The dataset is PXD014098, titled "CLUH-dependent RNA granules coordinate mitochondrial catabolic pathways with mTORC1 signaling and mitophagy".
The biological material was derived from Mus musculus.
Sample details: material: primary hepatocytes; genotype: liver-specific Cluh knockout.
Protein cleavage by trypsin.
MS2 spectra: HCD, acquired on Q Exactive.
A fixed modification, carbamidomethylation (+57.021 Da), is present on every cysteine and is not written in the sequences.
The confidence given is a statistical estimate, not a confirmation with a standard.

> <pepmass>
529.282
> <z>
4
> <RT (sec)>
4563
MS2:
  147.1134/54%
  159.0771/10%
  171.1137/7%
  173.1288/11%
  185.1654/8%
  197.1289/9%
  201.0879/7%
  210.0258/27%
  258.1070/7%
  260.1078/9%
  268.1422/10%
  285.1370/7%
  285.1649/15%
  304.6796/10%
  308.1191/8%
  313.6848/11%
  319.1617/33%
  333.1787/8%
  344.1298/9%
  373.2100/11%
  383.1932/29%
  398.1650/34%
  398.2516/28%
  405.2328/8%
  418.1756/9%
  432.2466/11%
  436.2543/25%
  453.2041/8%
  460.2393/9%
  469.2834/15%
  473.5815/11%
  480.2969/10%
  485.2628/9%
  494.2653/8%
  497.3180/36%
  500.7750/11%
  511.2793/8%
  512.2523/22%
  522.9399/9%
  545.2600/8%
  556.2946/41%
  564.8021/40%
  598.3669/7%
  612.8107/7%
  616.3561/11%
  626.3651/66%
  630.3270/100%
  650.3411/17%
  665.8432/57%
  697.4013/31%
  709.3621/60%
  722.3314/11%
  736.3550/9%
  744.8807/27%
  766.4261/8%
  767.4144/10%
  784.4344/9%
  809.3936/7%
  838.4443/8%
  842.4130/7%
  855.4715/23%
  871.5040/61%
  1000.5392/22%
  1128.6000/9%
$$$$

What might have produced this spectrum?
1. QRLVEASAMQEPVRSVGEK (prob. 99%)

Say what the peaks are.
147.1134 [y1] | 333.1787 [y3] | 432.2466 [y4] | 871.5040 [y8] | 436.2543 [y8++] | 1000.5392 [y9] | 500.7750 [y9++] | 1128.6000 [y10] | 564.8021 [y10++] | 630.3270 [y11++] | 665.8432 [y12++] | 709.3621 [y13++] | 744.8807 [y14++] | 809.3936 [y15++] | 285.1649 [b2] | 398.2516 [b3] | 497.3180 [b4] | 626.3651 [b5] | 313.6848 [b5++] | 697.4013 [b6] | 784.4344 [b7] | 855.4715 [b8] | 556.2946 [y10-NH3++] | 268.1422 [b2-NH3] | 480.2969 [b4-NH3] | 304.6796 [b5-H2O++] | 766.4261 [b7-H2O] | 767.4144 [b7-NH3] | 838.4443 [b8-NH3] | 598.3669 [a5] | 159.0771 [int AS] | 197.1289 [int PV] | 201.0879 [int EA] | 258.1070 [int QE] | 260.1078 [int MQ] | 418.1756 [int SAMQ]